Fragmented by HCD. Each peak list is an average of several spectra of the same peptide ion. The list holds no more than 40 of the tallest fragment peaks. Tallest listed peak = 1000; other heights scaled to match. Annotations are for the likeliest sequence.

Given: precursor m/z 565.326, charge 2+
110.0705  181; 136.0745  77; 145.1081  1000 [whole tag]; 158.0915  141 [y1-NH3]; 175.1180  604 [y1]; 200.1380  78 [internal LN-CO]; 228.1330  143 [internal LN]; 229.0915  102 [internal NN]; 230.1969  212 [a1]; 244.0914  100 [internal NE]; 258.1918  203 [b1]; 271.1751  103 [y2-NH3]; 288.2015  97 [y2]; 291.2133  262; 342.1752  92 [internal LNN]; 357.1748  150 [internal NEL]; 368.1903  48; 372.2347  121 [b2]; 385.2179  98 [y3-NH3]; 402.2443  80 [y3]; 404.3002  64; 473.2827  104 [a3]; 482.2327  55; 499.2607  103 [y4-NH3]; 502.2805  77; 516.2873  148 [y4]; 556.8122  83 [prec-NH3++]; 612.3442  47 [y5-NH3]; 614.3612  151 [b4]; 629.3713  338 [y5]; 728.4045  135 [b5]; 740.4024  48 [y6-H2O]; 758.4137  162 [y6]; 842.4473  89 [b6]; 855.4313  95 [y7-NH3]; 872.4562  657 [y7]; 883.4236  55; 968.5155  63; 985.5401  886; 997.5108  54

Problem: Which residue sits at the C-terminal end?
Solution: Arginine, R.

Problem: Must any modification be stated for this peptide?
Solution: Yes. Modification(s): an iTRAQ 4-plex tag on the N-terminus.

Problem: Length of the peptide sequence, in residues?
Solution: A total of 8 residues.

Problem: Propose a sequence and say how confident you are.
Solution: [iTRAQ4plex]-LNELNNLR [confident, 99%]